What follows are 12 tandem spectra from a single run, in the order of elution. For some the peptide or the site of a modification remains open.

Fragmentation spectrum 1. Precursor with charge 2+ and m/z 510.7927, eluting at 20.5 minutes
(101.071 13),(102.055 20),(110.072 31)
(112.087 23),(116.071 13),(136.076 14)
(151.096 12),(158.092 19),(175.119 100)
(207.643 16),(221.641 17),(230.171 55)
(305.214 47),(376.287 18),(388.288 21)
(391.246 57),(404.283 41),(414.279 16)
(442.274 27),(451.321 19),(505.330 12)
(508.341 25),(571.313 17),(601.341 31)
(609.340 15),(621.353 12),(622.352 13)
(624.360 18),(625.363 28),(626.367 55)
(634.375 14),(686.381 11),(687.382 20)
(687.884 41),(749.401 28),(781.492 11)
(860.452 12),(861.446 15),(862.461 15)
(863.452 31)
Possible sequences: {"[+304.2071]-DIAGNAR": "fairly high, 90%"}
Explained peaks:
y1	175.119
tag ion	305.214
y6	601.341
immonium R-NH3	112.087
y1-NH3	158.092
a2	505.330

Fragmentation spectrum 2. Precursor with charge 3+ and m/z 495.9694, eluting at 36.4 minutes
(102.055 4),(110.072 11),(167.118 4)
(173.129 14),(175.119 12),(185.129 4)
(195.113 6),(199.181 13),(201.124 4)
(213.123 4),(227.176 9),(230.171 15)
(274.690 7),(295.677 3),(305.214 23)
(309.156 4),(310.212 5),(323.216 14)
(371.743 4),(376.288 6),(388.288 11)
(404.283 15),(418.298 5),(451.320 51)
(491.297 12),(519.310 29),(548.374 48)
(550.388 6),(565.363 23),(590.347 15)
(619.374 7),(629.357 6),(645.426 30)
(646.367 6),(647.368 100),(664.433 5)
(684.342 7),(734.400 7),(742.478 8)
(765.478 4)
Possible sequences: {"[+304.2071]-APSSPPPPK[+304.2071]": "high, 98%"}
Explained peaks:
b4	647.368
y1	451.320
y2	548.374
y3	645.426
tag ion	305.214
y3++	323.216
y4	742.478
y2++	274.690
a4	619.374
int PP	195.113
b4-H2O	629.357
y4++	371.743
int PP-CO	167.118

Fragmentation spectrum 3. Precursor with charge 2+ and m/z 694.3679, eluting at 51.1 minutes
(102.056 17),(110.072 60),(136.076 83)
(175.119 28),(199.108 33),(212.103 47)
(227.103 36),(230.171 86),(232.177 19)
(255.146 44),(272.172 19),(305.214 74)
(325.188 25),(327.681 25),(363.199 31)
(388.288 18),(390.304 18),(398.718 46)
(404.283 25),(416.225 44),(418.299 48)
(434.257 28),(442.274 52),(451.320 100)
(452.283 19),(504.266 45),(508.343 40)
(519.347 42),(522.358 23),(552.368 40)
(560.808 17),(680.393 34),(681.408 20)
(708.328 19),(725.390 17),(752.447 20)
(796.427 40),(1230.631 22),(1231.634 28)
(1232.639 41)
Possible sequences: {"[+304.2071]-VFEYEGSPR": "fairly high, 90%"}
Explained peaks:
immonium Y	136.076
tag ion	305.214
y4	416.225
y2-NH3	255.146
b3	680.393
y1	175.119
b1	404.283
y6	708.328
y2	272.172
immonium E	102.056

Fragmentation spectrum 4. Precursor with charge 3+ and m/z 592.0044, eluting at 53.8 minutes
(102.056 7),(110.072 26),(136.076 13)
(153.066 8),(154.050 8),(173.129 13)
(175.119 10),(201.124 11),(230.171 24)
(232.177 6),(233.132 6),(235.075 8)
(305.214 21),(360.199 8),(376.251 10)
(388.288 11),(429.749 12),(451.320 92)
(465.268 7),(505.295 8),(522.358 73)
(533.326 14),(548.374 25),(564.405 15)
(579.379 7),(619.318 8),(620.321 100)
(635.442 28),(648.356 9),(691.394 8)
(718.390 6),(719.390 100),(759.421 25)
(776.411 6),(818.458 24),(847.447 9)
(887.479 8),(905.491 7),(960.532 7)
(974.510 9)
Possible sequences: {"[+304.2071]-AEDVVSSM[+15.9949]LAK[+304.2071]": "high, 99%"}
Explained peaks:
b3	620.321
b4	719.390
y1	451.320
y2	522.358
y3	635.442
b5	818.458
tag ion	305.214
b1	376.251
b7-H2O	974.510
b2	505.295
int SM[+15.9949]	235.075
b6-H2O	887.479
a4	691.394
immonium E	102.056
b6	905.491

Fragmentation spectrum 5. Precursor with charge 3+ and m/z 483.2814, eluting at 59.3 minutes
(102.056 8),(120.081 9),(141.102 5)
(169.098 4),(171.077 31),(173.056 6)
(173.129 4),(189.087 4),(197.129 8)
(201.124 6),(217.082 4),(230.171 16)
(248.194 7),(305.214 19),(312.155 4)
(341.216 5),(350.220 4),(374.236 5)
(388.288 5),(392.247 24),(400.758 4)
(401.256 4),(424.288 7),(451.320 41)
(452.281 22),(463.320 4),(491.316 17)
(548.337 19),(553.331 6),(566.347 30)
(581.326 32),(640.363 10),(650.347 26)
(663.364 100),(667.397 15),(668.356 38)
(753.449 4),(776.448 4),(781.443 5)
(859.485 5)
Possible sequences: {"[+304.2071]-FESLTDK[+304.2071]": "high, 99%"}
Explained peaks:
y1	451.320
b3	668.356
b2	581.326
y2	566.347
b3-H2O	650.347
b1	452.281
tag ion	305.214
y2-H2O	548.337
y3	667.397
a3	640.363
immonium F	120.081
immonium E	102.056
a1	424.288
int SL	201.124
a2	553.331
b4	781.443
int ES	217.082
int ES-CO	189.087
int SL-CO	173.129
a4	753.449

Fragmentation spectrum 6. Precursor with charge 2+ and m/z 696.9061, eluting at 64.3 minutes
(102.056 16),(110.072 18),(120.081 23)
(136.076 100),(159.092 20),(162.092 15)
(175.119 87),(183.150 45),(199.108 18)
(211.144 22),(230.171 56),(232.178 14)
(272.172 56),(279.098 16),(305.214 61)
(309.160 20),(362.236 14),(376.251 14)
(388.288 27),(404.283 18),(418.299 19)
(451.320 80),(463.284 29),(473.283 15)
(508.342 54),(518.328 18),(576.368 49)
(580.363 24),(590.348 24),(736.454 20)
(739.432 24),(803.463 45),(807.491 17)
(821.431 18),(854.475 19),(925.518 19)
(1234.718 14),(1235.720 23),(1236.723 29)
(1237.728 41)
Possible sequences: {"[+304.2071]-GIDLATTLER": "fairly high, 90%"}
Explained peaks:
y1	175.119
tag ion	305.214
y7	803.463
b3	590.348
immonium E	102.056
b1	362.236

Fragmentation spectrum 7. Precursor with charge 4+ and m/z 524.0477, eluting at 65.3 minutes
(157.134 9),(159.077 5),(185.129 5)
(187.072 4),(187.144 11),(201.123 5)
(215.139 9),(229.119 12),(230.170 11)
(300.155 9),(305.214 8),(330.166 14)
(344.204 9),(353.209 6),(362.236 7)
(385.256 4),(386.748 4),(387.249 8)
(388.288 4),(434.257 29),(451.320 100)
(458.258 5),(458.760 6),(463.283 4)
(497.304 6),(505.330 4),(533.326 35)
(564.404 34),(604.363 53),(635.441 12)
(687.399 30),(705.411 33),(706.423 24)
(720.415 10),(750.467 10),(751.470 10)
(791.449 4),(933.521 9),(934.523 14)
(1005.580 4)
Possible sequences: {"[+304.2071]-SAQDIALADLAPTHPIR": "medium, 70%", "other": "very low, 30%"}
Explained peaks:
y6	720.415
tag ion	305.214
b2	463.283
y7	791.449
y3	385.256

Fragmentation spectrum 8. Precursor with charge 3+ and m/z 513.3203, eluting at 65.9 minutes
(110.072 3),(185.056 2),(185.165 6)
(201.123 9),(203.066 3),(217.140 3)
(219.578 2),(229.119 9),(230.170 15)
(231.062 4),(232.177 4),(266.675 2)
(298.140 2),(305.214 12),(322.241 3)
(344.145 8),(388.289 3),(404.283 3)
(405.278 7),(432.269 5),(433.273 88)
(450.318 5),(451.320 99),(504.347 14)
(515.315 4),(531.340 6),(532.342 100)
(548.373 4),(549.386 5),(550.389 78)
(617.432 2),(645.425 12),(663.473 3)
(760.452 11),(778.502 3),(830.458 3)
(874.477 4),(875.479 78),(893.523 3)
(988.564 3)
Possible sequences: {"[+304.2071]-QVIDDIVK[+304.2071]": "high, 99%"}
Protein's organism: Arabidopsis thaliana
Explained peaks:
b2	532.342
y1	451.320
b1	433.273
y2	550.389
b5	875.479
a2	504.347
b3	645.425
tag ion	305.214
b4	760.452
int ID-CO	201.123
int ID	229.119
int IDD	344.145
a1	405.278
int DD	231.062
b2-NH3	515.315
y5	893.523
y4	778.502
b6	988.564
y3	663.473
int DD-CO	203.066
a3	617.432

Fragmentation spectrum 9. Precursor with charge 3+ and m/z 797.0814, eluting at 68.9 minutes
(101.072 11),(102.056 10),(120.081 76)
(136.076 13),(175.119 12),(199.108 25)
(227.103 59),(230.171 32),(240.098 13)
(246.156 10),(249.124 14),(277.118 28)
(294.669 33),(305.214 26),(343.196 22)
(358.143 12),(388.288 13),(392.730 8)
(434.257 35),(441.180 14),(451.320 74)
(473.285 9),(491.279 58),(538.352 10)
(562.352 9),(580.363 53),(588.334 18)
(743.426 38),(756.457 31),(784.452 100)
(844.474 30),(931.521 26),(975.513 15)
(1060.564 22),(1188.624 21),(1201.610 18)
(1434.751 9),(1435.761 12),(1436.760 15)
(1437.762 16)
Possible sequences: {"[+304.2071]-EGPPVFEQPEMTYEK[+304.2071]": "high, 99%"}
Explained peaks:
b5	784.452
immonium F	120.081
y1	451.320
int PE	227.103
b2	491.279
y2	580.363
y3	743.426
b1	434.257
a5	756.457
y4	844.474
int FE	277.118
tag ion	305.214
b6	931.521
int PE-CO	199.108
b7	1060.564
b8	1188.624
b3	588.334
y7	1201.610
y5	975.513
int FE-CO	249.124
immonium Y	136.076
int PEM	358.143
immonium Q	101.072
immonium E	102.056
y2-H2O	562.352

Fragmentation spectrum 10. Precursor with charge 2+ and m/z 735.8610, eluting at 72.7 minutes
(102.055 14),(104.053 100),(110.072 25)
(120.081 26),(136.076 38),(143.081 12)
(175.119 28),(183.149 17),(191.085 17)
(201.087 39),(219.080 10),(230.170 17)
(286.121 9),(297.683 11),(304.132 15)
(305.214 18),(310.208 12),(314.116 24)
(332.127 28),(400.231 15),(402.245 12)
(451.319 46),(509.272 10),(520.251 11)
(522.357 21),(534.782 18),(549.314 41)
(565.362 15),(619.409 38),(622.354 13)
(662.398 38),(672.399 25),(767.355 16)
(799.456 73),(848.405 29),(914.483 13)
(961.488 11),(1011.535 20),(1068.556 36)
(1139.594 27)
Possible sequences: {"[+42.0106]-ASMAGPDHLFNLR": "high, 99%"}
Protein's organism: Arabidopsis thaliana
Explained peaks:
immonium M	104.053
y6	799.456
y4	549.314
b2	201.087
y5	662.398
y9	1068.556
b3	332.127
y1	175.119
y10	1139.594
immonium F	120.081
immonium H	110.072
b3-H2O	314.116
y8	1011.535
y9++	534.782
int SM-CO	191.085
y6++	400.231
a3	304.132
y7	914.483
y3	402.245
int SM	219.080

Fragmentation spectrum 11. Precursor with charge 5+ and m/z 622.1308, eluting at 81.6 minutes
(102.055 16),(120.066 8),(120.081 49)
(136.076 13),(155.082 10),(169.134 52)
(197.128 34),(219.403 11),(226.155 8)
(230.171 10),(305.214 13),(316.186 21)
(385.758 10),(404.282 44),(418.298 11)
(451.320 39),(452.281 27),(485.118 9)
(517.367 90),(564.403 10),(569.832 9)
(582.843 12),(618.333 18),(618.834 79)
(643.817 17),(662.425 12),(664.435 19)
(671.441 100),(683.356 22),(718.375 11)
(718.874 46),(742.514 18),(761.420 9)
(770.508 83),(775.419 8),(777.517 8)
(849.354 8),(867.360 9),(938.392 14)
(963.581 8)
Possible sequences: {"[+304.2071]-FPIISILEDM[+15.9949]LEVPEDHNNEK[+304.2071]": "low, 60%", "other": "low, 40%"}
Explained peaks:
immonium F	120.081
y1	451.320
b1	452.281
y8++	643.817
immonium E	102.055
tag ion	305.214
b3	662.425

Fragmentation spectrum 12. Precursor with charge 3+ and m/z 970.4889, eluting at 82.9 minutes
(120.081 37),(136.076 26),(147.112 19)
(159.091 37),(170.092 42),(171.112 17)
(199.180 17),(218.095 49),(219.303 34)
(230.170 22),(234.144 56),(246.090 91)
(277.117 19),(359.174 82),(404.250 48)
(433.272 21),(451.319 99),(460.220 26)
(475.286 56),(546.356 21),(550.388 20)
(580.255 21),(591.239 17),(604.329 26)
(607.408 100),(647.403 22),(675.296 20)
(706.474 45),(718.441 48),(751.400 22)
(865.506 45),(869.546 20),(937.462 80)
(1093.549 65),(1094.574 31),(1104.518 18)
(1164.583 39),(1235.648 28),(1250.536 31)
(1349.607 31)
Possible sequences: {"[+304.2071]-QLTAFGSDDGTVWDDGAYVGVK[+304.2071]": "fairly high, 90%"}
Protein's organism: Arabidopsis thaliana
Explained peaks:
y3	607.408
y1	451.319
b4	718.441
b5	865.506
y4	706.474
immonium F	120.081
immonium W	159.091
immonium Y	136.076
b3	647.403
b2	546.356
b1	433.272
y2	550.388
y5	869.546

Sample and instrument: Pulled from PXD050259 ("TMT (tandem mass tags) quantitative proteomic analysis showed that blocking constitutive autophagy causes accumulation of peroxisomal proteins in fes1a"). Sample species: Arabidopsis thaliana. Sample conditions: material: seedlings; medium: MS solid medium. Enzymatic digestion was performed using trypsin. Fragmentation by HCD; spectra measured on Q Exactive HF.